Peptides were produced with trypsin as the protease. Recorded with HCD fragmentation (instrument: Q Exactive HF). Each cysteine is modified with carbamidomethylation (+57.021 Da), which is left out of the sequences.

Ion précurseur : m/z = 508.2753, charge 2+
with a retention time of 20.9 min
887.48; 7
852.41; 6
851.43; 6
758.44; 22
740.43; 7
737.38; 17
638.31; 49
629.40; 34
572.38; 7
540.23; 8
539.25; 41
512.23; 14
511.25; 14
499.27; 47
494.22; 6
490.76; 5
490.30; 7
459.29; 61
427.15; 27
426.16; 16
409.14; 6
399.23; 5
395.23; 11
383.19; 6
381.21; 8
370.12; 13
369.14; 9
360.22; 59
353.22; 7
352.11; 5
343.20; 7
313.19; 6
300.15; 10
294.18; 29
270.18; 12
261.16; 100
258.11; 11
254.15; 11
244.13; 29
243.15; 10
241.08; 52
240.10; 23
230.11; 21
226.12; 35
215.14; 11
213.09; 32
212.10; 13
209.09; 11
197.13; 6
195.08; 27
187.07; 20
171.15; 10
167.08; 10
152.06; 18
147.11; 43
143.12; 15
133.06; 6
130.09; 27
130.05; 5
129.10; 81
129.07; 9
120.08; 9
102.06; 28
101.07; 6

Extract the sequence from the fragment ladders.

The 2+ precursor at m/z 508.2753 corresponds to a neutral mass of 1014.536 Da.

y series, reading in from the C-terminus, initial value water plus a proton (19.018):
y1 147.11: +128.09 = K
y2 261.16: +114.05 = N
y3 360.22: +99.06 = V
y4 459.29: +99.07 = V
y5 572.38: +113.09 = L/I
y6 629.40: +57.02 = G
y7 758.44: +129.04 = E
y8 887.48: +129.04 = E
Remaining mass between the last y ion and MH+: 128.06 = Q

The spectrum is assigned to QEEGIVVNK, calculated mass 1014.535 Da. The steps do not tell L from I, so the letters chosen there are not shown by the ladders.

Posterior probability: 99%
Assignments: 101.07 (a1), 102.06 (Imm-E), 129.10 (y1-H2O), 130.09 (y1-NH3), 147.11 (y1), 187.07 (EG internal), 230.11 (a2), 240.10 (b2-H2O), 241.08 (b2-NH3), 243.15 (y2-H2O), 244.13 (y2-NH3), 258.11 (b2), 261.16 (y2), 270.18 (GIV internal), 300.15 (EGI internal), 313.19 (VVN internal), 343.20 (y3-NH3), 360.22 (y3), 369.14 (b3-H2O), 370.12 (b3-NH3), 399.23 (EGIV internal), 426.16 (b4-H2O), 427.15 (b4-NH3), 459.29 (y4), 499.27 (precursor-H2O++), 539.25 (b5-H2O), 540.23 (b5-NH3), 572.38 (y5), 629.40 (y6), 638.31 (b6-H2O), 737.38 (b7-H2O), 740.43 (y7-H2O), 758.44 (y7), 851.43 (b8-H2O), 852.41 (b8-NH3), 887.48 (y8)